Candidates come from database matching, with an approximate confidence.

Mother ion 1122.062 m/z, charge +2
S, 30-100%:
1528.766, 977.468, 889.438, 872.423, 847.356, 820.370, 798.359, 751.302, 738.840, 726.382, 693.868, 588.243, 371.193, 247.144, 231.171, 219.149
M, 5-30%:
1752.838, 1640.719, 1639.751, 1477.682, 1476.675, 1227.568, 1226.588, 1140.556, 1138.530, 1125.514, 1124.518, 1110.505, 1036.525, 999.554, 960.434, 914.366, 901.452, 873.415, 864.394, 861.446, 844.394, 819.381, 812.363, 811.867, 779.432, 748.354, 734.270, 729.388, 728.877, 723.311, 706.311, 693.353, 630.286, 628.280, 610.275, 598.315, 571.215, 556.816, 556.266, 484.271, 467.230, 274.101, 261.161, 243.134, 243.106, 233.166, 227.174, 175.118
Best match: LEQLNQYPDFNNYLIFVL (very high)
Modified residues: none; Molecular formula: C107H155N23O30; Theoretical neutral mass: 2242.1310 Da; Explained intensity: 33%; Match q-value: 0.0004; Observed mass: 2242.109 Da; Order taken from the database: L1-E2, P8-N12, I15-F16, V17-L18
Annotation: 231.171 y2, 243.134 b2, 371.193 b3, 484.271 b4, 598.315 b5, 726.382 b6, 889.438 b7, 1476.675 b12, 1639.751 b13, 1752.838 b14, 872.423 b7-NH3, 861.446 a7, 588.243 int. PDFNN, 751.302 int. PDFNNY, 1477.682 b12 iso1

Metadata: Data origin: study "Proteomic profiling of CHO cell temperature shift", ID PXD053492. Sampled organism(s): Cricetulus griseus. The sample: strain: CHO-K1 (monoclonal antibody producing); material: cells; medium: SFM-II; treatment: temperature shift to 31 °C. Proteins were subjected to digestion with trypsin. Fragmentation by HCD; spectra measured on Orbitrap Eclipse.